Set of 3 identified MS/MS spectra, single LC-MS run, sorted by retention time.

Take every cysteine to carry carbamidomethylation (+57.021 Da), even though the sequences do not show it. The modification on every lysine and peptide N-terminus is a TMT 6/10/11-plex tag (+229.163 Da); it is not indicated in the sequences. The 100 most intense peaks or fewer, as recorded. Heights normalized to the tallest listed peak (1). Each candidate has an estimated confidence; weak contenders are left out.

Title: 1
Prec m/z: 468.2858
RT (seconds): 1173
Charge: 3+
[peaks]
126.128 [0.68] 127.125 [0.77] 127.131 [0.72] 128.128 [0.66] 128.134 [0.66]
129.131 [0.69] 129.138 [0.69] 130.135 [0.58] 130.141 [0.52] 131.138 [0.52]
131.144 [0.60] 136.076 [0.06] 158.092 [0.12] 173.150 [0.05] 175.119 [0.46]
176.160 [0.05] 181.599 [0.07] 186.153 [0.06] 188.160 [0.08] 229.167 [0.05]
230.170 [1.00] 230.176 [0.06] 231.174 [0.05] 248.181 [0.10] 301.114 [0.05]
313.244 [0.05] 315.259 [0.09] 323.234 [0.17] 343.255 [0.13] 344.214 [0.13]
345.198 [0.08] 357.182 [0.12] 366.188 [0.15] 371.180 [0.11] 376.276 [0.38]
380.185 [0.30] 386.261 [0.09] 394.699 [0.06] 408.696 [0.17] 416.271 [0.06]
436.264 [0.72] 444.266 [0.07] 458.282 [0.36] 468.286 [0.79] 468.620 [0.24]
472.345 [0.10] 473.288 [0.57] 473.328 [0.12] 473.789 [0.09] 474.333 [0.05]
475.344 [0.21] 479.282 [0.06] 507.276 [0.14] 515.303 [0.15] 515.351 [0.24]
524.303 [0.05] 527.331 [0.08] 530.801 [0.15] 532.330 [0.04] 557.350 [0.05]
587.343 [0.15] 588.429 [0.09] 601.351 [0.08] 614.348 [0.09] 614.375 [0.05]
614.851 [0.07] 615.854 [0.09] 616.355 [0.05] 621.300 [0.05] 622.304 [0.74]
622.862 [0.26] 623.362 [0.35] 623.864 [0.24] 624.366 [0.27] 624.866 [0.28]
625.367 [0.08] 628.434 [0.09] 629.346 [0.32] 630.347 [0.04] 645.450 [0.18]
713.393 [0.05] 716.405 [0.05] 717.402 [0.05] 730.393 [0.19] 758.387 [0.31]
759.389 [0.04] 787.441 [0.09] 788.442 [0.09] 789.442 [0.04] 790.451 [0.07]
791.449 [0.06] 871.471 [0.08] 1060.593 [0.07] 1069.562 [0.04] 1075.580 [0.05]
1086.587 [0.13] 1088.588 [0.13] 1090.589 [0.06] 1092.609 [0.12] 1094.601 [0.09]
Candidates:
1. LDGNEIKR	almost certain, 99%
Interpreted peaks:
175.12 y1 +R
323.23 y3²⁺ +IK
473.29 y6²⁺ +GNE
1060.59 y7 +D
530.80 y7²⁺
343.26 b1 +L
458.28 b2 +D
515.30 b3 +G
629.35 b4 +N
758.39 b5 +E
871.47 b6 +I
158.09 y1-NH3
515.35 y2-NH3
628.43 y3-NH3
436.26 y5-NH3²⁺
315.26 a1
601.35 a4
730.39 a5
468.29 parent³⁺
301.11 GNE internal
230.17 whole tag
126.13 reporter ion
127.13 reporter ion
127.13 reporter ion
128.13 reporter ion
128.13 reporter ion
129.13 reporter ion
129.14 reporter ion
130.14 reporter ion
130.14 reporter ion
131.14 reporter ion
131.14 reporter ion
231.17 whole tag isotope
468.62 parent³⁺ isotope
473.79 y6²⁺ isotope
630.35 b4 isotope
759.39 b5 isotope

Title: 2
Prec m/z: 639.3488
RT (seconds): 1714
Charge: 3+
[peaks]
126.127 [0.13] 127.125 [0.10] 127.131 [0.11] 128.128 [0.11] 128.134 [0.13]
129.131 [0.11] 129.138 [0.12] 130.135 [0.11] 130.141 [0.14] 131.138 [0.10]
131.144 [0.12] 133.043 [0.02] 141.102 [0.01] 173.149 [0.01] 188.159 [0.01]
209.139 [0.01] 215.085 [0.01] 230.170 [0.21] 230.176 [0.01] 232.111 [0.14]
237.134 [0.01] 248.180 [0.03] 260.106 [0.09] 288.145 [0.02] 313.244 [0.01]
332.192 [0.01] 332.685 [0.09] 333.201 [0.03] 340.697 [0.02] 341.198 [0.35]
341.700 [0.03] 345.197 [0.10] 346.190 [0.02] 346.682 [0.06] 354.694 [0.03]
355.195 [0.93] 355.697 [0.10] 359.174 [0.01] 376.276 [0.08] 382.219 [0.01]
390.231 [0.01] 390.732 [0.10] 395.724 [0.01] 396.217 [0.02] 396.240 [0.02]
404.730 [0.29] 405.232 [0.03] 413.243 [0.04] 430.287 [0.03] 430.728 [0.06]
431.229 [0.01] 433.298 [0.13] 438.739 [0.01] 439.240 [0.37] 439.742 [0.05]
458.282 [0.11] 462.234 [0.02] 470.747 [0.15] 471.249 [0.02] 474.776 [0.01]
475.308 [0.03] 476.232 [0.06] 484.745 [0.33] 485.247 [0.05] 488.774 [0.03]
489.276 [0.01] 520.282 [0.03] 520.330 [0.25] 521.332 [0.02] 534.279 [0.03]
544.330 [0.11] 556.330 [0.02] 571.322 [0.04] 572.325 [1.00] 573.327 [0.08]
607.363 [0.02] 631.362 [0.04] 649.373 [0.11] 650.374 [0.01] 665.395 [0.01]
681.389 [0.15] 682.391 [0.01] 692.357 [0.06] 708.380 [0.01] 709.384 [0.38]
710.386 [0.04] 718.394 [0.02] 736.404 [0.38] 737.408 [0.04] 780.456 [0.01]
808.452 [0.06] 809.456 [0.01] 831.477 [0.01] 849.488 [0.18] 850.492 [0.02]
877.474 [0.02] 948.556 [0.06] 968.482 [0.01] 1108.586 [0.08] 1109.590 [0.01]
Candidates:
1. DLNHVCVISESGK	almost certain, 99%
Interpreted peaks:
376.28 y1 +K
433.30 y2 +G
520.33 y3 +S
649.37 y4 +E
736.40 y5 +S
849.49 y6 +I
948.56 y7 +V
1108.59 y8 +C
345.20 b1 +D
458.28 b2 +L
572.33 b3 +N
709.38 b4 +H
355.20 b4²⁺
808.45 b5 +V
404.73 b5²⁺
968.48 b6 +C
484.75 b6²⁺
534.28 b7²⁺ +V
631.36 y4-H2O
718.39 y5-H2O
831.48 y6-H2O
692.36 b4-NH3
346.19 b4-H2O²⁺
346.68 b4-NH3²⁺
395.72 b5-H2O²⁺
396.22 b5-NH3²⁺
476.23 b6-NH3²⁺
430.29 a2
544.33 a3
681.39 a4
780.46 a5
209.14 HV-CO internal
232.11 VC-CO internal
237.13 HV internal
260.11 VC internal
359.17 VCV internal
133.04 immonium C(cam)
230.17 whole tag
126.13 reporter ion
127.13 reporter ion
127.13 reporter ion
128.13 reporter ion
128.13 reporter ion
129.13 reporter ion
129.14 reporter ion
130.14 reporter ion
130.14 reporter ion
131.14 reporter ion
131.14 reporter ion
355.70 b4²⁺ isotope
405.23 b5²⁺ isotope
485.25 b6²⁺ isotope
521.33 y3 isotope
573.33 b3 isotope
650.37 y4 isotope
682.39 a4 isotope
710.39 b4 isotope
737.41 y5 isotope
809.46 b5 isotope
850.49 y6 isotope
1109.59 y8 isotope

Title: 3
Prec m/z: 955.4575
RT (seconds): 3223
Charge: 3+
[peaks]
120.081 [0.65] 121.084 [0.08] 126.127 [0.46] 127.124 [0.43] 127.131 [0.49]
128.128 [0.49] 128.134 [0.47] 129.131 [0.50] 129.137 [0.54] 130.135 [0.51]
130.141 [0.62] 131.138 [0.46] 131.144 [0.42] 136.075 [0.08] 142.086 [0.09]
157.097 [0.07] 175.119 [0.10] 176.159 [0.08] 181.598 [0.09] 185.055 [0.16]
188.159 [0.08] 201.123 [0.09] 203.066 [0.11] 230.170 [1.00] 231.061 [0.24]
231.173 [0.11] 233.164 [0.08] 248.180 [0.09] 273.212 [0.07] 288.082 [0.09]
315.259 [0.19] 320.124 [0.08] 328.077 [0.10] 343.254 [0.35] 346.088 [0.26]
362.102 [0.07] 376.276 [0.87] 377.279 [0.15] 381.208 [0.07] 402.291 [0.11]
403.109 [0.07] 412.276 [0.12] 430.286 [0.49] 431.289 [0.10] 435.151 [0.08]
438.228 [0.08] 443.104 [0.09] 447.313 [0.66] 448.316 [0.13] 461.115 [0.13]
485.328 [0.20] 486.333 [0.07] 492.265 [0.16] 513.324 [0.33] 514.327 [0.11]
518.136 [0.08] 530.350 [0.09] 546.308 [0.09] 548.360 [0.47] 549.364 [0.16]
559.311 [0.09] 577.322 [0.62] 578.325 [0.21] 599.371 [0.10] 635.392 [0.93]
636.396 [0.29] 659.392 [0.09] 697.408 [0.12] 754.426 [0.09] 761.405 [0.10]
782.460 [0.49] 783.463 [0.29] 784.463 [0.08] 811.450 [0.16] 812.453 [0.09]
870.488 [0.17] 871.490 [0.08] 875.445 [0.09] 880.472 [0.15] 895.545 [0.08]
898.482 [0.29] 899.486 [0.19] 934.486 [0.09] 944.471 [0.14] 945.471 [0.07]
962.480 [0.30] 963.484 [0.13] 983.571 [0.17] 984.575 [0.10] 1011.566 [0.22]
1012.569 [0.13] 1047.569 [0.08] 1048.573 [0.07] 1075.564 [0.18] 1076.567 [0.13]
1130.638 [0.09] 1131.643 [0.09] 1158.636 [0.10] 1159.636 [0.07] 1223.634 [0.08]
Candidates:
1. LSM[Oxidation]PSGGSLFGDDDDDDLFSTAK	almost certain, 99%
Interpreted peaks:
376.28 y1 +K
447.31 y2 +A
548.36 y3 +T
635.39 y4 +S
782.46 y5 +F
895.55 y6 +L
343.25 b1 +L
430.29 b2 +S
577.32 b3 +M[Oxidation]
761.41 b5 +PS
875.45 b7 +GG
962.48 b8 +S
1075.56 b9 +L
530.35 y3-H2O
412.28 b2-H2O
513.32 b3-CH4SO
559.31 b3-H2O
697.41 b5-CH4SO
754.43 b6-CH4SO
811.45 b7-CH4SO
898.48 b8-CH4SO
944.47 b8-H2O
1011.57 b9-CH4SO
1158.64 b10-CH4SO
315.26 a1
402.29 a2
934.49 a8
1047.57 a9
201.12 SL internal
203.07 DD-CO internal
231.06 DD internal
288.08 GDD internal
320.12 FGD internal
346.09 DDD internal
403.11 GDDD internal
435.15 FGDD internal
461.12 DDDD internal
120.08 immonium F
230.17 whole tag
126.13 reporter ion
127.12 reporter ion
127.13 reporter ion
128.13 reporter ion
128.13 reporter ion
129.13 reporter ion
129.14 reporter ion
130.14 reporter ion
130.14 reporter ion
131.14 reporter ion
131.14 reporter ion
121.08 immonium F isotope
231.17 whole tag isotope
377.28 y1 isotope
431.29 b2 isotope
448.32 y2 isotope
514.33 b3-CH4SO isotope
549.36 y3 isotope
578.33 b3 isotope
636.40 y4 isotope
783.46 y5 isotope
784.46 y5 2nd isotope
812.45 b7-CH4SO isotope
899.49 b8-CH4SO isotope
945.47 b8-H2O isotope
963.48 b8 isotope
1012.57 b9-CH4SO isotope
1048.57 a9 isotope
1076.57 b9 isotope
1159.64 b10-CH4SO isotope

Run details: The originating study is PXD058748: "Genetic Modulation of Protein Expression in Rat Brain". Source species: Rattus norvegicus. Brain proteomes of two parental rat strains and 29 HXB/BXH recombinant inbred strains were profiled by TMT-based proteomics to map genetic regulation of protein expression. Runs are fractions of pooled TMT-labelled samples, so individual strains are mixed within each run. Sample details: material: whole brain. Protease for the digest: trypsin. These are HCD spectra acquired on Orbitrap Fusion.